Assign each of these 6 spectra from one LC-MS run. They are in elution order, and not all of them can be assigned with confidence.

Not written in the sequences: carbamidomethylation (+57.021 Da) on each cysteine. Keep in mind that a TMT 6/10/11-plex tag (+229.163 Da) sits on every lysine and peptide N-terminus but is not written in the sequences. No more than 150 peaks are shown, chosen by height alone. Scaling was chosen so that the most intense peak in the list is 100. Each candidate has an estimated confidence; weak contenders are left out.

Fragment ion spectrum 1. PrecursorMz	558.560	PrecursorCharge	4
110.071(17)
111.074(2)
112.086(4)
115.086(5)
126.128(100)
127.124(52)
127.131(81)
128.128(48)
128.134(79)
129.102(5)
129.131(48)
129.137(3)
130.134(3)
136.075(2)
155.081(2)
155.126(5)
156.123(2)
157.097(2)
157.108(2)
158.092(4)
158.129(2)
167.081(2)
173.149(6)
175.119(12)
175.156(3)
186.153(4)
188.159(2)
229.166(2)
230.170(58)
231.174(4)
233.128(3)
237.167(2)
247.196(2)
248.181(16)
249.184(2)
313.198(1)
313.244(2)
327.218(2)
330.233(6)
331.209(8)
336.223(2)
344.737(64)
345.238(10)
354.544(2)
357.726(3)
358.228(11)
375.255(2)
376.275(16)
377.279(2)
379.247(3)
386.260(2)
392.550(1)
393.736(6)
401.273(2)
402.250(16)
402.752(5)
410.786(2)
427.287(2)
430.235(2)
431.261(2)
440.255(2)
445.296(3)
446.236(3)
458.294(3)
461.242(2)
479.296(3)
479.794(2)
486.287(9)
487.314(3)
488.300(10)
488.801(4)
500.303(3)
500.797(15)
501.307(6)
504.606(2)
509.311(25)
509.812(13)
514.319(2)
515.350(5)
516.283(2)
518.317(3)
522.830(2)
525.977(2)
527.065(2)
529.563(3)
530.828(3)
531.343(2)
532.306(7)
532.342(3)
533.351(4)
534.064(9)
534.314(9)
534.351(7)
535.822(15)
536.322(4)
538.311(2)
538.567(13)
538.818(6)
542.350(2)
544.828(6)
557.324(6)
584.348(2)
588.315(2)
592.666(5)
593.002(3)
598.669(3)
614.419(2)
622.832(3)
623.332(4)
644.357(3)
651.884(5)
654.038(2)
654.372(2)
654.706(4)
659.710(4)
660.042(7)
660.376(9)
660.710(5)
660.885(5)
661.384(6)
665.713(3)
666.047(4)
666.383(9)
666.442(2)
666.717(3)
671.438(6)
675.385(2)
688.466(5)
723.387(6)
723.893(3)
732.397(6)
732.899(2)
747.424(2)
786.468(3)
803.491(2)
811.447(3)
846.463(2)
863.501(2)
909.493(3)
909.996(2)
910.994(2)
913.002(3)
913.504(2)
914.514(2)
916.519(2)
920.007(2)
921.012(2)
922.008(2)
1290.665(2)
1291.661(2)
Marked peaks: 376.28 (y1) | 688.47 (y4) | 344.74 (y4^2) | 803.49 (y5) | 402.25 (y5^2) | 358.23 (b1) | 486.29 (b2) | 644.36 (b4) | 501.31 (b5^2) | 544.83 (b6^2) | 515.35 (y2-17) | 614.42 (y3-17) | 671.44 (y4-17) | 336.22 (y4-17^2) | 786.47 (y5-17) | 393.74 (y5-17^2) | 535.82 (b6-18^2) | 584.35 (b7-18^2) | 330.23 (a1) | 458.29 (a2) | 534.06 (precursor-98^4) | 313.20 (int. GVR) | 542.35 (int. KSP) | 112.09 (immonium R-17) | 136.08 (immonium Y) | 230.17 (whole tag) | 126.13 (reporter ion) | 127.12 (reporter ion) | 127.13 (reporter ion) | 128.13 (reporter ion) | 128.13 (reporter ion) | 129.13 (reporter ion) | 129.14 (reporter ion) | 130.13 (reporter ion) | 231.17 (whole tag iso1) | 345.24 (y4^2 iso1) | 377.28 (y1 iso1) | 402.75 (y5^2 iso1) | 534.31 (precursor-98^4 iso1) | 536.32 (b6-18^2 iso1)
Sequence: QQASKSPY(+79.97)N(+0.98)GVRK - 80%

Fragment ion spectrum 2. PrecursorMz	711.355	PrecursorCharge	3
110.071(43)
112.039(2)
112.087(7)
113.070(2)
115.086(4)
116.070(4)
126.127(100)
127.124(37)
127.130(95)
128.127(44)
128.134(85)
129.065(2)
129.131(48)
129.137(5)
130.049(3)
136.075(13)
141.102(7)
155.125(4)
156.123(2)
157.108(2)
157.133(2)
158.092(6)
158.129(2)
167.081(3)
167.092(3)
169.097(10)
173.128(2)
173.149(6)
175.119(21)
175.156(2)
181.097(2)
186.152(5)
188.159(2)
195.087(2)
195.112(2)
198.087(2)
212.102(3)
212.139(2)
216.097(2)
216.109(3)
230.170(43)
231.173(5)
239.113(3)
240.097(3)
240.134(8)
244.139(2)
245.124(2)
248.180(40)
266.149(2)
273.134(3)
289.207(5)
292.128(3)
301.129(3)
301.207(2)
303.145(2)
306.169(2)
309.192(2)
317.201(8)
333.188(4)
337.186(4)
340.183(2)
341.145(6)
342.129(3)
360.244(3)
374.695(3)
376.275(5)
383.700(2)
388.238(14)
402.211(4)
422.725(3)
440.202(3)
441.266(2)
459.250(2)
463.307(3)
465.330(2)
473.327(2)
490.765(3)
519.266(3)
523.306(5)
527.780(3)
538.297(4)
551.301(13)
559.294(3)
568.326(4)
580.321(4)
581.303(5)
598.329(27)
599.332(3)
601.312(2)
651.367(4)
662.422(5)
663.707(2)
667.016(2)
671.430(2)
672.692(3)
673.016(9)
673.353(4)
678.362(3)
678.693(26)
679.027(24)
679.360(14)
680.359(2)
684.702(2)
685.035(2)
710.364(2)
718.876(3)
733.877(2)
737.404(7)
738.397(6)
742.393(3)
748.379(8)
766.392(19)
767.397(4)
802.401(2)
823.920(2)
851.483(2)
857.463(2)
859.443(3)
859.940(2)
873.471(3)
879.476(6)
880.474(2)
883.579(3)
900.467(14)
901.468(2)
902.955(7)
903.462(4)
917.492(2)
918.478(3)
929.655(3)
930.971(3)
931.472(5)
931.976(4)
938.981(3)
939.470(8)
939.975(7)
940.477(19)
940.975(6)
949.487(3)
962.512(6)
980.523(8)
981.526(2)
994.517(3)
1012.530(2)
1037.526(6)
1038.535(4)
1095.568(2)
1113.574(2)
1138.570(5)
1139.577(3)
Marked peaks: 175.12 (y1) | 333.19 (y3) | 317.20 (b1) | 388.24 (b2) | 551.30 (b3) | 766.39 (b5) | 879.48 (b6) | 980.52 (b7) | 559.29 (b8^2) | 718.88 (b10^2) | 157.11 (y1-18) | 158.09 (y1-17) | 244.14 (y2-18) | 245.12 (y2-17) | 402.21 (y4-98) | 598.33 (y6-98) | 917.49 (y8-98) | 459.25 (y8-98^2) | 527.78 (y9-98^2) | 678.36 (y12-98^2) | 742.39 (y13-98^2) | 823.92 (y14-98^2) | 859.44 (y15-98^2) | 748.38 (b5-18) | 962.51 (b7-18) | 289.21 (a1) | 360.24 (a2) | 523.31 (a3) | 738.40 (a5) | 851.48 (a6) | 678.69 (precursor-98^3) | 198.09 (int. QS-18) | 216.10 (int. QS) | 239.11 (int. TH) | 273.13 (int. HY-28) | 292.13 (int. YQ) | 301.13 (int. HY) | 110.07 (immonium H) | 112.09 (immonium R-17) | 136.08 (immonium Y) | 230.17 (whole tag) | 126.13 (reporter ion) | 127.12 (reporter ion) | 127.13 (reporter ion) | 128.13 (reporter ion) | 128.13 (reporter ion) | 129.13 (reporter ion) | 129.14 (reporter ion) | 231.17 (whole tag iso1) | 599.33 (y6-98 iso1) | 679.03 (precursor-98^3 iso1) | 679.36 (precursor-98^3 iso2) | 767.40 (b5 iso1) | 859.94 (y15-98^2 iso1) | 880.47 (b6 iso1) | 981.53 (b7 iso1)
Sequence: SAYQSITHYRPVS(+79.97)ASR - 98%

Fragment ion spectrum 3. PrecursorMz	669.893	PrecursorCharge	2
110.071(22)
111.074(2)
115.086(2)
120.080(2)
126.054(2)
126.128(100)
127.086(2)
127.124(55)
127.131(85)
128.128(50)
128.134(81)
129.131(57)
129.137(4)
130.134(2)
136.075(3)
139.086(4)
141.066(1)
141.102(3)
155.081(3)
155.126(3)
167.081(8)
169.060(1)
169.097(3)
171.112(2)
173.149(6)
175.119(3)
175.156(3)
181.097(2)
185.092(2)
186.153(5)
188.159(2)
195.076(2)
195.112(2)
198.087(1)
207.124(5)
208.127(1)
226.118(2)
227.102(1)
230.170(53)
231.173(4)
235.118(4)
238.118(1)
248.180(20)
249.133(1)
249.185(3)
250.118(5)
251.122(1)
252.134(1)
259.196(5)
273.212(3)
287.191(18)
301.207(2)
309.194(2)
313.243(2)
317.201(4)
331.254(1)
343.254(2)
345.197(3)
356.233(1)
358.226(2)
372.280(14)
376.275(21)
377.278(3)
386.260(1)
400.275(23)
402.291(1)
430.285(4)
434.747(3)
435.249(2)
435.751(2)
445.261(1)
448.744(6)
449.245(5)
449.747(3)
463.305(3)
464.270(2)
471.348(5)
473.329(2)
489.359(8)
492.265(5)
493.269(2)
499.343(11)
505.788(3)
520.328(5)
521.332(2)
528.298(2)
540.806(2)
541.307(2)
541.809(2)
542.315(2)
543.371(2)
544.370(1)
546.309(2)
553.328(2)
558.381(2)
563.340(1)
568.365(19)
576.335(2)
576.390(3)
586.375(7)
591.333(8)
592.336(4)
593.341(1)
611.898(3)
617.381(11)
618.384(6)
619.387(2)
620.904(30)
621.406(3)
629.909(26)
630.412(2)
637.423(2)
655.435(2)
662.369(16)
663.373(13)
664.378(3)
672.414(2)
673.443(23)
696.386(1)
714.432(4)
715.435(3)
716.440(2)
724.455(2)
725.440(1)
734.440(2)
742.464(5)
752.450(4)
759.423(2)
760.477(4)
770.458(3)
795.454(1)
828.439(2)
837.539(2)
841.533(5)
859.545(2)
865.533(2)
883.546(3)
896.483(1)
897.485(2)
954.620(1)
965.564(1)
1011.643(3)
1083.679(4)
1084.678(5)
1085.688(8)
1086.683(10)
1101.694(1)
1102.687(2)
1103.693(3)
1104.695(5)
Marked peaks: 376.28 (y1) | 489.36 (y2) | 576.39 (y3) | 673.44 (y4) | 287.19 (b1) | 400.28 (b2) | 499.34 (b3) | 558.38 (y3-18) | 655.44 (y4-18) | 742.46 (y5-98) | 841.53 (y6-98) | 954.62 (y7-98) | 568.37 (b4-98) | 752.45 (b6-98) | 865.53 (b7-98) | 259.20 (a1) | 372.28 (a2) | 471.35 (a3) | 620.90 (precursor-98^2) | 230.17 (whole tag) | 126.13 (reporter ion) | 127.12 (reporter ion) | 127.13 (reporter ion) | 128.13 (reporter ion) | 128.13 (reporter ion) | 129.13 (reporter ion) | 129.14 (reporter ion) | 130.13 (reporter ion) | 231.17 (whole tag iso1) | 377.28 (y1 iso1) | 621.41 (precursor-98^2 iso1)
Sequence: GLVS(+79.97)PSLK - 99%

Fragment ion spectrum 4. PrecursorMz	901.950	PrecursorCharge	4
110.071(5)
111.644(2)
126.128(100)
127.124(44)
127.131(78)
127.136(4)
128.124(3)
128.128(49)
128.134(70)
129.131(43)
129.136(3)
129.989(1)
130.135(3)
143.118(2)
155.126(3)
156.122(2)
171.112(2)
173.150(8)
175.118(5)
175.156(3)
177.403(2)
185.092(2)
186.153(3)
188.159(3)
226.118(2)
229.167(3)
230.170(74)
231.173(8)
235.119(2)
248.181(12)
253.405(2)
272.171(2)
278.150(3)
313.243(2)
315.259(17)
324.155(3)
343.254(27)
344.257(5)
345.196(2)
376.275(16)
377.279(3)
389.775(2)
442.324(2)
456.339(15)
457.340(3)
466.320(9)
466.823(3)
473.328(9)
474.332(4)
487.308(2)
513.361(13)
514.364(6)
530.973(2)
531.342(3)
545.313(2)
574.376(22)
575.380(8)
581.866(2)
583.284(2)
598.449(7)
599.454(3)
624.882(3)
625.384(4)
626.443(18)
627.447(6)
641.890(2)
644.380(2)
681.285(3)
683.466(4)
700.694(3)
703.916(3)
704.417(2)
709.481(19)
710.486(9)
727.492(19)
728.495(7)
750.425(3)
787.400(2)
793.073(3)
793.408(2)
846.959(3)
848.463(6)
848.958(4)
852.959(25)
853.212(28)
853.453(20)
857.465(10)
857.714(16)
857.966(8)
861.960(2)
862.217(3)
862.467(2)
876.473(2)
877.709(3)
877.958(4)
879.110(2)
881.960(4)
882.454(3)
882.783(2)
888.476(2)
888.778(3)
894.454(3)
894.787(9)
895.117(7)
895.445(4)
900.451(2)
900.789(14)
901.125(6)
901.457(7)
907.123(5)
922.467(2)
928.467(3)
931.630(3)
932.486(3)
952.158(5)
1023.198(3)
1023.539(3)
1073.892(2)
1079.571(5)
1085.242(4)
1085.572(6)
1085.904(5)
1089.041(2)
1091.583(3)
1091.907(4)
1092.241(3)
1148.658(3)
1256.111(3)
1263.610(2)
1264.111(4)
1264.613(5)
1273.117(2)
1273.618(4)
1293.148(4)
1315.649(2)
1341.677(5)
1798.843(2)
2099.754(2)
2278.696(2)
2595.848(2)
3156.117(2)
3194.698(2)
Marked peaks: 376.28 (y1) | 574.38 (y3) | 931.63 (y4) | 466.32 (y4^2) | 624.88 (y7^2) | 343.25 (b1) | 456.34 (b2) | 513.36 (b3) | 626.44 (b4) | 727.49 (b5) | 888.48 (y12-98^2) | 709.48 (b5-18) | 315.26 (a1) | 598.45 (a4) | 324.16 (int. PPE) | 230.17 (whole tag) | 126.13 (reporter ion) | 127.12 (reporter ion) | 127.13 (reporter ion) | 127.14 (reporter ion) | 128.12 (reporter ion) | 128.13 (reporter ion) | 128.13 (reporter ion) | 129.13 (reporter ion) | 129.14 (reporter ion) | 130.14 (reporter ion) | 231.17 (whole tag iso1) | 344.26 (b1 iso1) | 377.28 (y1 iso1) | 457.34 (b2 iso1) | 466.82 (y4^2 iso1) | 514.36 (b3 iso1) | 575.38 (y3 iso1) | 599.45 (a4 iso1) | 625.38 (y7^2 iso1) | 627.45 (b4 iso1) | 710.49 (b5-18 iso1) | 728.50 (b5 iso1)
Sequence: LLGLTPPEGGAGDRS(+79.97)EEEAS(+79.97)STEKPTK picked at isotope +1 - 70%; LLGLT(+79.97)PPEGGAGDRS(+79.97)EEEASSTEKPTK picked at isotope +1 - 5%; LLGLTPPEGGAGDRS(+79.97)EEEASS(+79.97)TEKPTK picked at isotope +1 - 5%

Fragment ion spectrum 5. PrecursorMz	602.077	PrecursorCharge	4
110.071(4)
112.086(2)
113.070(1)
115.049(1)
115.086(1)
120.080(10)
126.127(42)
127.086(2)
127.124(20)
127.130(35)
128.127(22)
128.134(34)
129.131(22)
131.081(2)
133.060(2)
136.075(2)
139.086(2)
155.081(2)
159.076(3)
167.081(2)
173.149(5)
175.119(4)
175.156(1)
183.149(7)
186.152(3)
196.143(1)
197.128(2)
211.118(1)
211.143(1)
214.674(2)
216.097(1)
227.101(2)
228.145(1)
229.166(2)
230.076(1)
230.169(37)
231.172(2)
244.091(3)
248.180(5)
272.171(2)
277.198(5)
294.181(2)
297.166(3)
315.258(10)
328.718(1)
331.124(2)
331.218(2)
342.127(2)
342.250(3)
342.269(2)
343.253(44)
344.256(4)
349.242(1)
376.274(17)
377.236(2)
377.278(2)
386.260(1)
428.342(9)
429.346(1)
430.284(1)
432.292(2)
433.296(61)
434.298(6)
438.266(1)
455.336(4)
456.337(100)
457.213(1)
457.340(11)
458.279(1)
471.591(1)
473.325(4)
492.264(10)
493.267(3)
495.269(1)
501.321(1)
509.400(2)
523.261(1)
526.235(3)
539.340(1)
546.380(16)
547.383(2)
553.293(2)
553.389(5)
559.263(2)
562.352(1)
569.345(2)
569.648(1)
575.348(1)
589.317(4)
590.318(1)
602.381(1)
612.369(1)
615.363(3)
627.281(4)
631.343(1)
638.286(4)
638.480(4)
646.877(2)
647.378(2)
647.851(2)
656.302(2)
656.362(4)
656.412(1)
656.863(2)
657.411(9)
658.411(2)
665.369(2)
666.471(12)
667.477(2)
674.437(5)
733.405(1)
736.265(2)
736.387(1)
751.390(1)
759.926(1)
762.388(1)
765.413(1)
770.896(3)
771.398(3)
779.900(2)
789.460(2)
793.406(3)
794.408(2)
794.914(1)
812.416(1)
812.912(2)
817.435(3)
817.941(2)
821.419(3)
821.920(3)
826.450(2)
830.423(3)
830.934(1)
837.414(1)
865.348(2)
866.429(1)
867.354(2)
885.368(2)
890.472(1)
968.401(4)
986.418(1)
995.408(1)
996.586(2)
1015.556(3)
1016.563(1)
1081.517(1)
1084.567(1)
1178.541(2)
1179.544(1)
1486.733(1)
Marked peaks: 376.27 (y1) | 433.30 (y2) | 546.38 (y3) | 674.44 (y4) | 789.46 (y5) | 1015.56 (y7) | 665.37 (y10^2) | 751.39 (y12^2) | 779.90 (y13^2) | 343.25 (b1) | 456.34 (b2) | 553.39 (b3) | 666.47 (b4) | 866.43 (b14^2) | 657.41 (y4-17) | 656.36 (y10-18^2) | 770.90 (y13-18^2) | 821.42 (y14-98^2) | 646.88 (b11-98^2) | 759.93 (b13-98^2) | 817.44 (b14-98^2) | 315.26 (a1) | 428.34 (a2) | 638.48 (a4) | 115.05 (int. GG) | 183.15 (int. IP-28) | 211.14 (int. IP) | 216.10 (int. DQ-28) | 227.10 (int. PE) | 228.15 (int. AR) | 230.08 (int. GGN(+0.98)) | 244.09 (int. DQ) | 342.13 (int. PED) | 112.09 (immonium R-17) | 230.17 (whole tag) | 126.13 (reporter ion) | 127.12 (reporter ion) | 127.13 (reporter ion) | 128.13 (reporter ion) | 128.13 (reporter ion) | 129.13 (reporter ion) | 231.17 (whole tag iso1) | 344.26 (b1 iso1) | 377.28 (y1 iso1) | 429.35 (a2 iso1) | 434.30 (y2 iso1) | 457.34 (b2 iso1) | 547.38 (y3 iso1) | 647.38 (b11-98^2 iso1) | 656.86 (y10-18^2 iso1) | 658.41 (y4-17 iso1) | 667.48 (b4 iso1) | 771.40 (y13-18^2 iso1) | 817.94 (b14-98^2 iso1) | 821.92 (y14-98^2 iso1) | 1016.56 (y7 iso1)
Sequence: LIPIT(+79.97)GGN(+0.98)ARSPEDQLGK - 90%

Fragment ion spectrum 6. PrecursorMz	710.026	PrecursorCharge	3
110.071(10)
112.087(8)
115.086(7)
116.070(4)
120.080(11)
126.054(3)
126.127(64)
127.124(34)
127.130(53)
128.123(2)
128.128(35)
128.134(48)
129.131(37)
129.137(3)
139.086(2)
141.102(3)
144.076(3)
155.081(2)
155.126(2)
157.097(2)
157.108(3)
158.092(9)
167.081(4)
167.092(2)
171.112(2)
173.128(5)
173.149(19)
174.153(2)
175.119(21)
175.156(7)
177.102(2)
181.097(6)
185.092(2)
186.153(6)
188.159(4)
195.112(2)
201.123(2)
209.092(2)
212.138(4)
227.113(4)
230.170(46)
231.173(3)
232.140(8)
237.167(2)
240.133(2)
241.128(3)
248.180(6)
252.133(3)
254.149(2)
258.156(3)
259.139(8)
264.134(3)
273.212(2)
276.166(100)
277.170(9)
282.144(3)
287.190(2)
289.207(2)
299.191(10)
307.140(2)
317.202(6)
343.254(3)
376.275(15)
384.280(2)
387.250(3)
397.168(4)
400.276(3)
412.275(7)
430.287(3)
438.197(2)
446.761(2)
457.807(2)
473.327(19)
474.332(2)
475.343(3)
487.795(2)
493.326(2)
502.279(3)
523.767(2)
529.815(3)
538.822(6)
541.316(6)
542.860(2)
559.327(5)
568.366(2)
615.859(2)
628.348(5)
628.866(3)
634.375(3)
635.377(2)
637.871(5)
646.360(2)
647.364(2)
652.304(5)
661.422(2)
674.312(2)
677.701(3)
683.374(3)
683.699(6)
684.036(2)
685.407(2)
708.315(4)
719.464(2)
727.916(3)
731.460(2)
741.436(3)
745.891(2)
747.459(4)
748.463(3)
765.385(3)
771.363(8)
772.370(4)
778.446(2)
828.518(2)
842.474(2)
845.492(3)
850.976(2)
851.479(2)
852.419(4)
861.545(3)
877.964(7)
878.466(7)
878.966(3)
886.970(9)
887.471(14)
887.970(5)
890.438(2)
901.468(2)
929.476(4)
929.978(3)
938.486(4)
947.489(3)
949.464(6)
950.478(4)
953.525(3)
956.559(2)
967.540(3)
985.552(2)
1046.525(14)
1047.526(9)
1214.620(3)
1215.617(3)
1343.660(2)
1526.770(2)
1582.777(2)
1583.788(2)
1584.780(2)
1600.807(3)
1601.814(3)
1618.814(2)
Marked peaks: 175.12 (y1) | 276.17 (y2) | 652.30 (y6) | 765.39 (y7) | 852.42 (y8) | 949.46 (y9) | 1046.53 (y10) | 523.77 (y10^2) | 317.20 (b1) | 430.29 (b2) | 559.33 (b3) | 646.36 (b4) | 157.11 (y1-18) | 158.09 (y1-17) | 258.16 (y2-18) | 259.14 (y2-17) | 1600.81 (y15-98) | 412.28 (b2-18) | 541.32 (b3-18) | 628.35 (b4-18) | 741.44 (b5-18) | 877.96 (b15-98^2) | 289.21 (a1) | 264.13 (int. PPS-18) | 282.14 (int. PPS) | 112.09 (immonium R-17) | 120.08 (immonium F) | 230.17 (whole tag) | 126.13 (reporter ion) | 127.12 (reporter ion) | 127.13 (reporter ion) | 128.12 (reporter ion) | 128.13 (reporter ion) | 128.13 (reporter ion) | 129.13 (reporter ion) | 129.14 (reporter ion) | 231.17 (whole tag iso1) | 277.17 (y2 iso1) | 878.47 (b15-98^2 iso1) | 878.97 (b15-98^2 iso2) | 1047.53 (y10 iso1) | 1601.81 (y15-98 iso1)
Sequence: SLESLS(+79.97)RPPSLGFGDTR - 70%; SLES(+79.97)LSRPPSLGFGDTR - 25%

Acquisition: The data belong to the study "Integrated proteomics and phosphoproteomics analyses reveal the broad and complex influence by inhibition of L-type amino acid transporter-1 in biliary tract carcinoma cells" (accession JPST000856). Sample from Homo sapiens. Recorded for this sample: strain: HuCCT1; material: biliary tract cancer cells; extract: IMAC phosphopeptide enrichment. Enzymatic digestion was performed using trypsin. These spectra were measured on Q Exactive.